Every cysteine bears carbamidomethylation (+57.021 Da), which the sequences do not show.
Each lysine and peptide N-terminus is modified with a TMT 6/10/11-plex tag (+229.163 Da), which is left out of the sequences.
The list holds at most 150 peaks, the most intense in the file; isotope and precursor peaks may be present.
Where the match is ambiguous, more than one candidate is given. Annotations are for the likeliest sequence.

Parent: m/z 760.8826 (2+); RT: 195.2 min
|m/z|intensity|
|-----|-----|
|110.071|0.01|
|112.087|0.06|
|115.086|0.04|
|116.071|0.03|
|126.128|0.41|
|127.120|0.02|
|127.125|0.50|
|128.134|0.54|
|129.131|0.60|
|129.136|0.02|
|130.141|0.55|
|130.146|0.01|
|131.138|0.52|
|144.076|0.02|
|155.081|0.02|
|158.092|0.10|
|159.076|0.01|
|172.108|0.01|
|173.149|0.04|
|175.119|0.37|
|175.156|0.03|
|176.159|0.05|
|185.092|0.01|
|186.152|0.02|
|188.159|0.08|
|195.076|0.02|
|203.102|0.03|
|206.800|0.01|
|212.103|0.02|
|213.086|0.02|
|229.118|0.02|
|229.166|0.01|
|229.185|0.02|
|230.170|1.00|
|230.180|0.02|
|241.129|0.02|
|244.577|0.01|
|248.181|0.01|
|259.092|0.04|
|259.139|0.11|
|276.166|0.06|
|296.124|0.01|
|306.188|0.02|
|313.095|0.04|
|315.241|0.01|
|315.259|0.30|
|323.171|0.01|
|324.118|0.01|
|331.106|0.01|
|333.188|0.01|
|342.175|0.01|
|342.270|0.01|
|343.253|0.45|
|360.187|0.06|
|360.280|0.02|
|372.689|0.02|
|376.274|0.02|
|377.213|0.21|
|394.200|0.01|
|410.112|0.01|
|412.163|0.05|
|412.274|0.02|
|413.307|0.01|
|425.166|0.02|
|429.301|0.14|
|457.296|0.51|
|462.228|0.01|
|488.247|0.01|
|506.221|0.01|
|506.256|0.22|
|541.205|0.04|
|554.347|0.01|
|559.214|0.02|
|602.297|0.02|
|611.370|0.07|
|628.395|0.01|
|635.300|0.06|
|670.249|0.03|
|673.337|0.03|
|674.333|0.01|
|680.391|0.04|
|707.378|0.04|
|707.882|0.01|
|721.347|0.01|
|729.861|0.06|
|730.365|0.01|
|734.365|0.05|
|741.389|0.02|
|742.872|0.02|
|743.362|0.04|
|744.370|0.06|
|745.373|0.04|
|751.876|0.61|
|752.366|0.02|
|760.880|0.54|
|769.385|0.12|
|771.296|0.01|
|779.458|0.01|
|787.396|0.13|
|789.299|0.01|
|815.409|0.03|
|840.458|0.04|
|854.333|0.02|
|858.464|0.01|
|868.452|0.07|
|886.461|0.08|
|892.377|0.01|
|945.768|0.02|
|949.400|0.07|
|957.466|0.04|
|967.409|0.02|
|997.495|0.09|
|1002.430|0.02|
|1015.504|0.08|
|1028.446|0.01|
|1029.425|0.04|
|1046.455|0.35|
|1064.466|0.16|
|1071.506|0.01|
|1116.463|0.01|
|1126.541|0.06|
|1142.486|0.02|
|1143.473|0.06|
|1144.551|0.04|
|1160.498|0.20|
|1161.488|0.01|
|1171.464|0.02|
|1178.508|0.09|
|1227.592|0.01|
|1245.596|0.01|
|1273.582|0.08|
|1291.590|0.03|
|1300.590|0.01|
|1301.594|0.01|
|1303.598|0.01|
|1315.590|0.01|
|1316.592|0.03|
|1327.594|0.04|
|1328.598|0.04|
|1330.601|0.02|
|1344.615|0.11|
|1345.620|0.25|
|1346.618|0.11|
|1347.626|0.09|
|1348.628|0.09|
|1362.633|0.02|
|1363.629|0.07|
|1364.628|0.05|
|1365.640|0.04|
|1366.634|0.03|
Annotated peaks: 230.17 cleaved tag | 751.88 precursor-H2O 2+ | 129.13 tag reporter | 130.14 tag reporter | 128.13 tag reporter | 760.88 precursor 2+ | 131.14 tag reporter | 457.30 b2 | 127.13 tag reporter | 343.25 b1 | 126.13 tag reporter | 175.12 y1 | 1046.46 y9-H2O | 315.26 a1 | 506.26 y4 | 377.21 y3 | 1160.50 y10-H2O | 1064.47 y9 | 429.30 a2 | 787.40 b5 | 769.39 b5-H2O | 259.14 y2-NH3 | 158.09 y1-NH3 | 1178.51 y10 | 997.50 b7-H2O | 886.46 b6 | 1015.50 b7 | 868.45 b6-H2O | 1126.54 b8-H2O | 276.17 y2 | 635.30 y5 | 112.09 immonium R-NH3 | 360.19 y3-NH3 | 734.37 y6 | 1144.55 b8 | 259.09 internal EE | 203.10 internal TT | 229.12 internal VE | 752.37 precursor-NH3 2+ | 129.14 tag reporter | 127.12 tag reporter | 559.21 internal P[Oxidation]GCVE | 1227.59 b9-H2O | 858.46 a6 | 185.09 internal TT-H2O | 331.11 internal P[Oxidation]GC | 130.15 tag reporter | 488.25 y4-H2O | 1245.60 b9
First choice: LNP[Oxidation]GCVEETTR
Confidence: tentative
Alternatives: none found

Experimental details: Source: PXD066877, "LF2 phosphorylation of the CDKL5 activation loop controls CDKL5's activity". Taxonomy: Chlamydomonas reinhardtii. Sample conditions: method: TMT 6-plex, Q Exactive Plus. Digest: trypsin. Ions fragmented via HCD.